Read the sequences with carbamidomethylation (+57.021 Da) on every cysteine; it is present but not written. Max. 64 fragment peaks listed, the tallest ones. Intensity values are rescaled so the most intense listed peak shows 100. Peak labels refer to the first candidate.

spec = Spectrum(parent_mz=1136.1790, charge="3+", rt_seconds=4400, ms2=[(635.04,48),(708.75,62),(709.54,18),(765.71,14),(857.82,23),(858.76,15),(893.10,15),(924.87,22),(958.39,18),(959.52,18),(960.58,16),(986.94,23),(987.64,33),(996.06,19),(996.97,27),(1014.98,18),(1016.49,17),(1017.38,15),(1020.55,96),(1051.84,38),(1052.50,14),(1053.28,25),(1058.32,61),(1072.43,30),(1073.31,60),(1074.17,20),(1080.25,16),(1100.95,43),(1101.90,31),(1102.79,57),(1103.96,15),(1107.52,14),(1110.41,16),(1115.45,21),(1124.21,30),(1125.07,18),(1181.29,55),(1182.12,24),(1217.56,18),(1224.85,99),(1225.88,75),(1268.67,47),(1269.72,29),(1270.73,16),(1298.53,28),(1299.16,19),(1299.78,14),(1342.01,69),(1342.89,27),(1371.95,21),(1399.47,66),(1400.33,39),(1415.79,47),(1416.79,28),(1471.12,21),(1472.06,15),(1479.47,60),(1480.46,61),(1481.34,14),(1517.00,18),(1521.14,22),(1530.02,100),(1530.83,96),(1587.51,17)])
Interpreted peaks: 635.04 -> y11++, 857.82 -> y15++, 958.39 -> b8, 959.52 -> y8, 987.64 -> y18++, 1020.55 -> y28+++, 1051.84 -> y19++, 1058.32 -> y29+++, 1072.43 -> y9, 1102.79 -> y20++, 1224.85 -> b23++, 1268.67 -> y11, 1269.72 -> y11 iso1, 1298.53 -> y24++, 1342.01 -> y25++, 1399.47 -> y26++, 1415.79 -> y12, 1416.79 -> y12 iso1, 1479.47 -> y27++, 1530.02 -> y28++
Candidate: AYITCDSFSSATESTAAN[+0.9840]IFPVLEDHTSENK
Confidence: 65%
Other candidates: AYITCDSFSSATESTAANIFPVLEDHTSEN[+0.9840]K (10%); another sequence or form (25%)
Too few site-determining ions to place the modification firmly.
Neutral mass: 3405.515 Da

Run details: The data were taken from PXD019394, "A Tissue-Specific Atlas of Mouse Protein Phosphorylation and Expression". Source organism: Mus musculus. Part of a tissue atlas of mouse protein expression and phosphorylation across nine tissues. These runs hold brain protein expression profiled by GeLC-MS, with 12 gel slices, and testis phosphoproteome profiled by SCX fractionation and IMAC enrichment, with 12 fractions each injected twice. Experimental condition: run type: fraction series; material: brain; extract: whole proteome, in-gel tryptic digest; fraction: 3. Proteolysis: trypsin. Instrument = LTQ Orbitrap; fragmentation = CID. Fragments were measured at unit resolution, so match them within 0.5 m/z.